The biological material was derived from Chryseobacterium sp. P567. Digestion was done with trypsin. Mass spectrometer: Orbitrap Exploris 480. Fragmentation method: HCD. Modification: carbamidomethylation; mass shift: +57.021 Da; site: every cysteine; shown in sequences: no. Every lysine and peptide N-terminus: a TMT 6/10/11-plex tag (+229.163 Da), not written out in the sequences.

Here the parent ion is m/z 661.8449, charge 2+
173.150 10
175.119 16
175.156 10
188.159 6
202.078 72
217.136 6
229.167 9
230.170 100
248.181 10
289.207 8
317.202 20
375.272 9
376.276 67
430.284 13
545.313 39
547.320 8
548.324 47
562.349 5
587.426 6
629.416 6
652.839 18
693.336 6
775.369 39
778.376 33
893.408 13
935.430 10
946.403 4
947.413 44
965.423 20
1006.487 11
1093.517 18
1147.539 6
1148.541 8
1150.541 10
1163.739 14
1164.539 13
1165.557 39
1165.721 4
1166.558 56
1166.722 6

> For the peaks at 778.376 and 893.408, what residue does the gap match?
A gap of 115.032 fits aspartate (D), residue mass 115.027.

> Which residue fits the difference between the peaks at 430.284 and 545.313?
Observed difference: 115.029. Matching residue: aspartate (D). Residue mass: 115.027.

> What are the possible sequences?
SLDDDGDK (good, 95%)

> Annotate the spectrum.
tag ion: 230.170
a1: 289.207
b1: 317.202
y1: 376.276
b2: 430.284
b3: 545.313
y3: 548.324
precursor-H2O++: 652.839
b5: 775.369
y5: 778.376
y6: 893.408
b7: 947.413
y7: 1006.487

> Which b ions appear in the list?
b1, b2, b3, b5 and b7.

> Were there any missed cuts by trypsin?
None.